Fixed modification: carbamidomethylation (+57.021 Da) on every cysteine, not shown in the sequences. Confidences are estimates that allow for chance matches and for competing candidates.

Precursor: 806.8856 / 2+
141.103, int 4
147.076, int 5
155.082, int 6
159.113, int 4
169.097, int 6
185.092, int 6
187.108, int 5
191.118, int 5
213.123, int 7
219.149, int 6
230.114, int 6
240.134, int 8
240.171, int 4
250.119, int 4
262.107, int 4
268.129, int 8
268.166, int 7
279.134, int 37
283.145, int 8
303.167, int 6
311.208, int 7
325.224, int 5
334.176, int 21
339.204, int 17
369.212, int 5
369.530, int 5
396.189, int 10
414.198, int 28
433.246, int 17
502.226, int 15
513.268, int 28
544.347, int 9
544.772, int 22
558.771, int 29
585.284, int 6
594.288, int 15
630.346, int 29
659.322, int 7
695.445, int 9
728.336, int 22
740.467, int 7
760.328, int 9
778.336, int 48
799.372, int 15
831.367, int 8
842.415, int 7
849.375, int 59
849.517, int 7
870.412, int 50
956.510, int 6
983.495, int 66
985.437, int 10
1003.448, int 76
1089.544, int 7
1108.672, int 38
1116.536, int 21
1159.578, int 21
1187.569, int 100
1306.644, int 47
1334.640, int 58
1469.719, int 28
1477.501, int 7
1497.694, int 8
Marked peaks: y2 279.134; b6 778.336; b7 849.375; b9 1003.448; b9++ 502.226; b10 1116.536; b10++ 558.771; b11 1187.569; b11++ 594.288; b12 1334.640; b13 1497.694; b6-H2O 760.328; b7-H2O 831.367; b9-H2O 985.437; b11-H2O++ 585.284; a11 1159.578; a12 1306.644; internal AP-CO 141.103; internal PG 155.082; internal AP 169.097; internal PGI 268.166; internal APGI 339.204
Putative IDs: {"EVDRYDAPGIAFYP": 0.99}
PTMs: none
Theoretical neutral mass: 1611.7569 Da
Bond coverage: 7 of 13
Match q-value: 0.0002
Protein: Proton-activated chloride channel (Pacc1, Q9D771)
Location: 107-120
Precursor neutral mass: 1611.757 Da
Order taken from the database: E1-D6, P8-G9

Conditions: No protease was used to prepare these peptides. Data acquired on Q Exactive.